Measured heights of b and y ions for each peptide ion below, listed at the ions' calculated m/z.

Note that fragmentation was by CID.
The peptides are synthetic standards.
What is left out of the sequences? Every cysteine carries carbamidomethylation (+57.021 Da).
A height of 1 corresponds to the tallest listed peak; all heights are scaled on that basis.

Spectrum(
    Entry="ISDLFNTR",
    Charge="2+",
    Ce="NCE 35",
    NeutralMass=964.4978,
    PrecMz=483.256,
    mz_array=[175.12,201.12,276.17,316.15,383.20,390.21,426.71,429.23,537.28,576.30,650.36,690.35,765.39,791.39,852.42],
    intensity_array=[0.03,0.32,0.08,0.32,0.05,0.35,0.06,0.29,0.95,0.15,0.27,0.03,1.00,0.01,0.40],
    ann=["y1+","b2+","y2+","b3+","y6++","y3+","y7++","b4+","y4+","b5+","y5+","b6+","y6+","b7+","y7+"]
)

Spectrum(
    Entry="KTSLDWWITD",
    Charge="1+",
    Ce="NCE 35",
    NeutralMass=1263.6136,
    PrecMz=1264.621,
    mz_array=[430.27,545.29,720.34,731.37,917.45,1030.54,1131.58,1136.53],
    intensity_array=[0.01,0.19,0.02,0.21,0.45,1.00,0.49,0.02],
    ann=["b4+","b5+","y5+","b6+","b7+","b8+","b9+","y9+"]
)

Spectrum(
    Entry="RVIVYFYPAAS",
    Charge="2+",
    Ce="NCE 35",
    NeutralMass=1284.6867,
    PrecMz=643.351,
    mz_array=[345.18,369.26,468.33,471.27,508.24,519.79,555.31,590.83,631.39,655.31,778.46,818.37,917.44,941.52,1109.61],
    intensity_array=[0.23,0.02,0.08,0.03,0.15,0.10,0.22,1.00,0.06,0.02,0.17,0.06,0.01,0.56,0.07],
    ann=["y4+","b3+","b4+","b7++","y5+","b8++","b9++","b10++","b5+","y6+","b6+","y7+","y8+","b7+","b9+"]
)

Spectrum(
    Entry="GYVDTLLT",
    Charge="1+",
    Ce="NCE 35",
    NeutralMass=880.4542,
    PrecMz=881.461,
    mz_array=[435.19,447.28,536.24,562.31,649.32,661.38,762.40],
    intensity_array=[0.05,0.01,0.04,0.04,0.33,0.32,1.00],
    ann=["b4+","y4+","b5+","y5+","b6+","y6+","b7+"]
)

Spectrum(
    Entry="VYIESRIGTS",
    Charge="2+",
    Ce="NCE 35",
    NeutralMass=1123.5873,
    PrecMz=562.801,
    mz_array=[207.10,263.14,264.12,267.16,374.70,376.22,377.20,431.25,459.76,505.27,510.28,513.27,533.30,592.30,620.34,748.40,749.38,861.48,862.46,918.50,1025.53],
    intensity_array=[0.05,0.58,0.12,0.04,0.04,0.15,0.19,0.35,0.09,0.24,0.38,0.26,0.24,0.04,0.34,0.22,0.59,0.27,1.00,0.11,0.05],
    ann=["y2+","b2+","y3+","y5++","b6++","b3+","y4+","b7++","b8++","b4+","b9++","y9++","y5+","b5+","y6+","b6+","y7+","b7+","y8+","b8+","y9+"]
)

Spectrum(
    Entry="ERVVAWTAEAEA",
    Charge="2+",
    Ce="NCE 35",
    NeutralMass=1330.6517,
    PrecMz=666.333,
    mz_array=[219.10,286.15,290.13,371.21,385.22,419.18,421.73,457.25,484.29,490.21,521.77,555.32,557.29,591.26,601.81,621.81,741.40,777.34,842.45,848.38,913.49,947.45,1042.53,1046.52,1113.57],
    intensity_array=[0.06,0.05,0.07,0.03,0.11,0.35,0.03,0.07,0.29,0.13,0.20,0.24,0.39,0.50,0.28,1.00,0.70,0.17,0.25,0.14,0.24,0.06,0.34,0.11,0.42],
    ann=["y2+","b2+","y3+","b6++","b3+","y4+","b7++","b8++","b4+","y5+","b9++","b5+","b10++","y6+","y11++","b11++","b6+","y7+","b7+","y8+","b8+","y9+","b9+","y10+","b10+"]
)

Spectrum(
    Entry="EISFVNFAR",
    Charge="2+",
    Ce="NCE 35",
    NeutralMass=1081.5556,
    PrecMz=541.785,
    mz_array=[175.12,243.13,246.16,303.67,330.17,377.21,393.22,420.72,477.23,507.27,576.30,606.34,690.35,753.40,837.41,840.44,908.45,953.52],
    intensity_array=[0.06,0.12,0.17,0.01,0.06,0.09,0.27,0.40,0.09,1.00,0.05,0.85,0.05,0.17,0.03,0.46,0.01,0.01],
    ann=["y1+","b2+","y2+","y5++","b3+","y6++","y3+","y7++","b4+","y4+","b5+","y5+","b6+","y6+","b7+","y7+","b8+","y8+"]
)